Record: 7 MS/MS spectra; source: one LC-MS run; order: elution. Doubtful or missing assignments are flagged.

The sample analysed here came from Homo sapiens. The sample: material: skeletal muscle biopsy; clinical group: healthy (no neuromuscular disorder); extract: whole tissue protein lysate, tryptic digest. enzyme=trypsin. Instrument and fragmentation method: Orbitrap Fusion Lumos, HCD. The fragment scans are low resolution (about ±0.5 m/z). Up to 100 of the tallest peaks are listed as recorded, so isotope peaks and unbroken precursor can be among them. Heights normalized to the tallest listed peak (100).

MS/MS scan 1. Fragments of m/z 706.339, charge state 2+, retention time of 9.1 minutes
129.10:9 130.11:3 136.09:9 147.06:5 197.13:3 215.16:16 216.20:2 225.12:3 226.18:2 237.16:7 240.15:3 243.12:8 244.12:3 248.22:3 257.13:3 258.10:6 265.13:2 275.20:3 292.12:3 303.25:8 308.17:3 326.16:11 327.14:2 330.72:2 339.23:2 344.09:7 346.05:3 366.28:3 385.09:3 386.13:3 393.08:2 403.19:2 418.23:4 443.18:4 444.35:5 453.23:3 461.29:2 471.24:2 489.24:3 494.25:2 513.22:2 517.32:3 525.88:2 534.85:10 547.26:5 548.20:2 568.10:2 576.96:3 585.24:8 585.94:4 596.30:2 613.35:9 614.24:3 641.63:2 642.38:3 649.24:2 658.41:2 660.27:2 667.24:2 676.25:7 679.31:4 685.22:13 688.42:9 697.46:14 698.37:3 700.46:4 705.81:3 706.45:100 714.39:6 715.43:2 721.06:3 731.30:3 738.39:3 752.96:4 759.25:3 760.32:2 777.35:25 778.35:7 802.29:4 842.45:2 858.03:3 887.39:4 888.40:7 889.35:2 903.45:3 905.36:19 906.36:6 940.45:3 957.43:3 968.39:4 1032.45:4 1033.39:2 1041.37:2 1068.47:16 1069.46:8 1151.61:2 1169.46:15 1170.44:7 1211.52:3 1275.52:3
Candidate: ELTYQTEEDRK
P(correct): 90%
Modifications: none; Measured neutral mass: 1410.663 Da
Explained peaks: 147.06 = y(1), 303.25 = y(2), 418.23 = y(3), 547.26 = y(4), 676.25 = y(5), 777.35 = y(6), 905.36 = y(7), 453.23 = y(7)++, 1068.47 = y(8), 534.85 = y(8)++, 1169.46 = y(9), 585.24 = y(9)++, 243.12 = b(2), 344.09 = b(3), 129.10 = y(1)-H2O, 887.39 = y(7)-H2O, 888.40 = y(7)-NH3, 1151.61 = y(9)-H2O, 225.12 = b(2)-H2O, 326.16 = b(3)-H2O, 489.24 = b(4)-H2O, 215.16 = a(2), 697.46 = precursor-H2O++, 136.09 = imm Y, 548.20 = y(4) iso1, 778.35 = y(6) iso1, 889.35 = y(7)-NH3 iso1, 906.36 = y(7) iso1, 1069.46 = y(8) iso1, 1170.44 = y(9) iso1

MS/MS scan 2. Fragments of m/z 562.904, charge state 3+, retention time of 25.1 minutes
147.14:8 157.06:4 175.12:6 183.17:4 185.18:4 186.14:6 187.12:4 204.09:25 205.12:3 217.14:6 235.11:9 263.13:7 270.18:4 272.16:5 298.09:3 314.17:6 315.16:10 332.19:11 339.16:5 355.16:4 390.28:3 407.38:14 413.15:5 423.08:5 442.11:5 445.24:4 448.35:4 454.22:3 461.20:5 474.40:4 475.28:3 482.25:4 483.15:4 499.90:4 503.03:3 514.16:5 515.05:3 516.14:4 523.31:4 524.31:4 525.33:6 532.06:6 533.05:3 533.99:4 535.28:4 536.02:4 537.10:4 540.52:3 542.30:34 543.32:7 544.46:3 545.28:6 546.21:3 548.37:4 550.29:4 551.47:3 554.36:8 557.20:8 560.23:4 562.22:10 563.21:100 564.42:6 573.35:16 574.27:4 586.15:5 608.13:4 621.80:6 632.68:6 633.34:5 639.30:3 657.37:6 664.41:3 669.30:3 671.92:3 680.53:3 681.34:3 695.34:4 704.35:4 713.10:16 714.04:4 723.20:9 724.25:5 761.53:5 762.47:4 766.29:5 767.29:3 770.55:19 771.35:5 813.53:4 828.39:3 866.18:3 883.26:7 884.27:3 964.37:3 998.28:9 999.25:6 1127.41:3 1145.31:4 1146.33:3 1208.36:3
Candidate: FDC[+57.0215]HYC[+47.9847]RDPLQGK
P(correct): 90%
Modifications: carbamidomethylation on C3 and trioxidation on C6; Organism: Homo sapiens; Measured neutral mass: 1685.690 Da
Explained peaks: 147.14 = y(1), 204.09 = y(2), 332.19 = y(3), 445.24 = y(4), 542.30 = y(5), 657.37 = y(6), 813.53 = y(7), 407.38 = y(7)++, 964.37 = y(8), 1127.41 = y(9), 713.10 = y(11)++, 770.55 = y(12)++, 263.13 = b(2), 423.08 = b(3), 560.23 = b(4), 723.20 = b(5), 1145.31 = b(8), 573.35 = b(8)++, 621.80 = b(9)++, 186.14 = y(2)-H2O, 314.17 = y(3)-H2O, 315.16 = y(3)-NH3, 525.33 = y(5)-NH3, 235.11 = a(2), 557.20 = precursor-H2O+++, 543.32 = y(5) iso1, 724.25 = b(5) iso1, 1146.33 = b(8) iso1

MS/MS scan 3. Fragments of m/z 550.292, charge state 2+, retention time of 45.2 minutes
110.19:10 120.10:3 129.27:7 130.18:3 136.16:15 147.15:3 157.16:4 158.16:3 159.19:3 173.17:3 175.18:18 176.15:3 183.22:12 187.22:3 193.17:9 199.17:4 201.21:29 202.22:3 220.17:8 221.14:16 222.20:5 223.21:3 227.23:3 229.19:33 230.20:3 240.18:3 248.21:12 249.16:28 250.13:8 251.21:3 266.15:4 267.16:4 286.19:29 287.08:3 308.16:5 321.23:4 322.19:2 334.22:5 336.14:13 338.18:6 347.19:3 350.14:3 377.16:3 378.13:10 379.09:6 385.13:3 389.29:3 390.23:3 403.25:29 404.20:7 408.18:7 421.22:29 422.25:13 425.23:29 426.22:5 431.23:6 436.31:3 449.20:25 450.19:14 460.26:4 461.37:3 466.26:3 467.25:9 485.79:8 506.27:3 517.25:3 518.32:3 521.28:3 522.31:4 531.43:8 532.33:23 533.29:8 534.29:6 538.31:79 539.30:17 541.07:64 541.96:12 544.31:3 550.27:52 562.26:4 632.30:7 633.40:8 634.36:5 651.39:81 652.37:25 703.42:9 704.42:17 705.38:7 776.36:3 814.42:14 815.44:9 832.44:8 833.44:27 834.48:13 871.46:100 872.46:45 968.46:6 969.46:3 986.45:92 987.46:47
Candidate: [+27.9949]-VTGYIVEYK
P(correct): 85%
Modifications: formylation on the N-terminus; Organism: Homo sapiens; Measured neutral mass: 1098.569 Da
Explained peaks: 147.15 = y(1), 538.31 = y(4), 651.39 = y(5), 814.42 = y(6), 871.46 = y(7), 229.19 = b(2), 286.19 = b(3), 449.20 = b(4), 562.26 = b(5), 521.28 = y(4)-NH3, 431.23 = b(4)-H2O, 544.31 = b(5)-H2O, 201.21 = a(2), 421.22 = y(3)-H2O or a(4), 633.40 = y(5)-H2O or a(6), 541.07 = precursor-H2O++, 136.16 = imm Y, 539.30 = y(4) iso1, 652.37 = y(5) iso1, 872.46 = y(7) iso1

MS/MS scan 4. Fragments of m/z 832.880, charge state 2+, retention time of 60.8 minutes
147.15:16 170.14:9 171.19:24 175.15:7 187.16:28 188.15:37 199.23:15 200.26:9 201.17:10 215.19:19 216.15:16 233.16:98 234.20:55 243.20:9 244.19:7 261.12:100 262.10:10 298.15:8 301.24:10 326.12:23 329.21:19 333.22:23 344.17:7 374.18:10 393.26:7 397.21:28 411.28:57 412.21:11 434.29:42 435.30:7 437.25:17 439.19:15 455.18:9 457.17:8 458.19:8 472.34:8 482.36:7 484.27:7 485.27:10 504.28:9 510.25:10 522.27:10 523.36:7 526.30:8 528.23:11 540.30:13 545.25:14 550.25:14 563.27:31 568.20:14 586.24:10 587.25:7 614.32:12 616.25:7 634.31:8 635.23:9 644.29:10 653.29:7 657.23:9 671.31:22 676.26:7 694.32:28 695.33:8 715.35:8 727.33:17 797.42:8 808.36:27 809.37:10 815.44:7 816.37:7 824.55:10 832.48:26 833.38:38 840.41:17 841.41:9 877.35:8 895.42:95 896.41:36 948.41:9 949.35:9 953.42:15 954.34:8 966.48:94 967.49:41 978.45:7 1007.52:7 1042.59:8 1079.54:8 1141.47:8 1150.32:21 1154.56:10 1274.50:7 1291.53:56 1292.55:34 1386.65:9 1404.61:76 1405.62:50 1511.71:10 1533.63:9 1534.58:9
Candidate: MEIN[-17.0265]DLASNMETVSK
P(correct): 75%
Measured neutral mass: 1663.745 Da
Explained peaks: 147.15 = y(1), 234.20 = y(2), 333.22 = y(3), 434.29 = y(4), 563.27 = y(5), 694.32 = y(6), 808.36 = y(7), 895.42 = y(8), 966.48 = y(9), 1079.54 = y(10), 540.30 = y(10)++, 1291.53 = y(12), 1404.61 = y(13), 1533.63 = y(14), 261.12 = b(2), 374.18 = b(3), 586.24 = b(5), 545.25 = y(5)-H2O, 676.26 = y(6)-H2O, 877.35 = y(8)-H2O, 948.41 = y(9)-H2O, 1274.50 = y(12)-NH3, 1386.65 = y(13)-H2O, 568.20 = b(5)-H2O, 840.41 = b(8)-NH3, 953.42 = b(9)-H2O, 233.16 = a(2), 671.31 = a(6), 435.30 = y(4) iso1, 695.33 = y(6) iso1, 809.37 = y(7) iso1, 841.41 = b(8)-NH3 iso1, 896.41 = y(8) iso1, 967.49 = y(9) iso1, 1292.55 = y(12) iso1, 1405.62 = y(13) iso1, 1534.58 = y(14) iso1

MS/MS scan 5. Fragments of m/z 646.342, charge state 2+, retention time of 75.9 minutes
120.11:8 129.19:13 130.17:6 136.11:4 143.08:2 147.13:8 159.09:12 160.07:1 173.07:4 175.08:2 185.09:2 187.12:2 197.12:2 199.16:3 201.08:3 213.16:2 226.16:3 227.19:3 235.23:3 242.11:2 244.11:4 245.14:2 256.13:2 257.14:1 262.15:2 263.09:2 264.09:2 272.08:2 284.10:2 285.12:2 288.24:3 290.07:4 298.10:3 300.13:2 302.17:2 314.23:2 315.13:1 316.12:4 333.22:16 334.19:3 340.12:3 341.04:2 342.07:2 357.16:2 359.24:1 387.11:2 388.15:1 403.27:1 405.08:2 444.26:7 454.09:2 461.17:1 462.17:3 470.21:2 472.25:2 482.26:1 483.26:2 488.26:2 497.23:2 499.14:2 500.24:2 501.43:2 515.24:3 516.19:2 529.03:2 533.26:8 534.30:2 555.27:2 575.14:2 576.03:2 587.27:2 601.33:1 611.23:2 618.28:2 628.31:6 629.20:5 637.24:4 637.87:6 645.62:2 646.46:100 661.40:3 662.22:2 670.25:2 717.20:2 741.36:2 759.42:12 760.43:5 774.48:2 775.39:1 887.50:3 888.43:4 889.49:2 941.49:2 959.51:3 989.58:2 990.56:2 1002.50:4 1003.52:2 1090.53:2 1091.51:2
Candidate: [+27.9949]-NFDKILAEWK
P(correct): 85%
Modifications: formylation on the N-terminus; Measured neutral mass: 1290.669 Da
Explained peaks: 147.13 = y(1), 333.22 = y(2), 462.17 = y(3), 759.42 = y(6), 887.50 = y(7), 1002.50 = y(8), 143.08 = b(1), 290.07 = b(2), 405.08 = b(3), 959.51 = b(8), 129.19 = y(1)-H2O, 272.08 = b(2)-H2O, 387.11 = b(3)-H2O, 628.31 = b(5)-H2O, 741.36 = b(6)-H2O, 941.49 = b(8)-H2O, 262.15 = a(2), 533.26 = b(4) or y(4), 120.11 = imm F, 159.09 = imm W, 760.43 = y(6) iso1, 1003.52 = y(8) iso1

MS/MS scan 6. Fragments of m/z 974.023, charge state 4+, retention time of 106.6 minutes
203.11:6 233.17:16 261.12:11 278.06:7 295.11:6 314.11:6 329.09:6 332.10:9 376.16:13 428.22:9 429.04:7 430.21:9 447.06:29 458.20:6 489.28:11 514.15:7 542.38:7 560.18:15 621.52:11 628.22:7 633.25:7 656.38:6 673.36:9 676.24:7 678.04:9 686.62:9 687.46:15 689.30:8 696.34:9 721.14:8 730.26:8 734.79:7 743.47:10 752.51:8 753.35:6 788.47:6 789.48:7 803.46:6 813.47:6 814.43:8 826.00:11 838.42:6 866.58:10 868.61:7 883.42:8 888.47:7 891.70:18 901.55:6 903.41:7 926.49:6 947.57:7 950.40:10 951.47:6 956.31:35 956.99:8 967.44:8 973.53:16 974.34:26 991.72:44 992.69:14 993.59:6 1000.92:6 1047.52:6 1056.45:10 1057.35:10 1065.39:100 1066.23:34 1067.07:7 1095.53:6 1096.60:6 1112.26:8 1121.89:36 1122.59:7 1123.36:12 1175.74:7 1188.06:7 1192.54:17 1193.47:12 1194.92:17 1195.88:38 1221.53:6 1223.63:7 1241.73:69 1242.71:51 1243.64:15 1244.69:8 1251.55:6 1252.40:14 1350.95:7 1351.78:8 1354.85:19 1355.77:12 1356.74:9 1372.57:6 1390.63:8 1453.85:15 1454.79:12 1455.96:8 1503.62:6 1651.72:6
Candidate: DSEDIYNLKNPTLFIFAENDVVIPLKDVSLLTQK isolated at M+1
P(correct): 85%
Modifications: none; Organism: Homo sapiens; Measured neutral mass: 3892.063 Da (M+1 peak)
Explained peaks: 376.16 = y(3), 489.28 = y(4), 689.30 = y(6), 788.47 = y(7), 903.41 = y(8), 1241.73 = y(11), 621.52 = y(11)++, 1354.85 = y(12), 678.04 = y(12)++, 1453.85 = y(13), 891.70 = y(16)++, 956.31 = y(17)++, 1065.39 = y(19)++, 1121.89 = y(20)++, 1350.95 = y(24)++, 1057.35 = y(28)+++, 203.11 = b(2), 332.10 = b(3), 447.06 = b(4), 560.18 = b(5), 950.40 = b(8), 1192.54 = b(10), 1390.63 = b(12), 1503.62 = b(13), 752.51 = b(13)++, 826.00 = b(14)++, 1223.63 = y(11)-H2O, 314.11 = b(3)-H2O, 1372.57 = b(12)-H2O, 991.72 = y(18)++ or b(17)++, 951.47 = b(8) iso1, 1193.47 = b(10) iso1, 1242.71 = y(11) iso1, 1355.77 = y(12) iso1, 1454.79 = y(13) iso1

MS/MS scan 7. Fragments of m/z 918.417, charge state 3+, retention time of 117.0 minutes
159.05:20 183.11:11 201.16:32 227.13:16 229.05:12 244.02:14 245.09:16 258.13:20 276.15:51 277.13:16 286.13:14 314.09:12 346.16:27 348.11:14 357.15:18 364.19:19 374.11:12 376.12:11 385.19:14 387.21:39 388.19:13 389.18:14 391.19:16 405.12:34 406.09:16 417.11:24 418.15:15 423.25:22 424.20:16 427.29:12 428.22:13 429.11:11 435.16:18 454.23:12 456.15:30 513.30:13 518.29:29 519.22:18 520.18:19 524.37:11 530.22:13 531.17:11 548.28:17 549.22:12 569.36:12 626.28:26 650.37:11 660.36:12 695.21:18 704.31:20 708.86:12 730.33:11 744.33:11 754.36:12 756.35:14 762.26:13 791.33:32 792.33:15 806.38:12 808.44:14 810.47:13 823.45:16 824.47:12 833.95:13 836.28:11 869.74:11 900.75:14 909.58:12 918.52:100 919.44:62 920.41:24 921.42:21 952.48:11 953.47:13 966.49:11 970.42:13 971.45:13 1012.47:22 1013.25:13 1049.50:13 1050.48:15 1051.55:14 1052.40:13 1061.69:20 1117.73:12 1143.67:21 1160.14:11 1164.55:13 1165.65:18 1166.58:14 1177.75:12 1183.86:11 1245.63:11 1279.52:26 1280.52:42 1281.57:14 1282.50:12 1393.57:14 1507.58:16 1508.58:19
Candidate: EAYALFQFFQDLDDEESWIEEK isolated at M+1
P(correct): 99%
Modifications: none; Organism: Homo sapiens; Measured neutral mass: 2752.229 Da (M+1 peak)
Explained peaks: 276.15 = y(2), 405.12 = y(3), 518.29 = y(4), 704.31 = y(5), 791.33 = y(6), 1049.50 = y(8), 1164.55 = y(9), 1279.52 = y(10), 1507.58 = y(12), 754.36 = y(12)++, 201.16 = b(2), 364.19 = b(3), 435.16 = b(4), 548.28 = b(5), 695.21 = b(6), 823.45 = b(7), 970.42 = b(8), 1245.63 = b(10), 183.11 = b(2)-H2O, 346.16 = b(3)-H2O, 530.22 = b(5)-H2O, 806.38 = b(7)-NH3, 952.48 = b(8)-H2O, 953.47 = b(8)-NH3, 1165.65 = b(19)-H2O++, 159.05 = imm W, 792.33 = y(6) iso1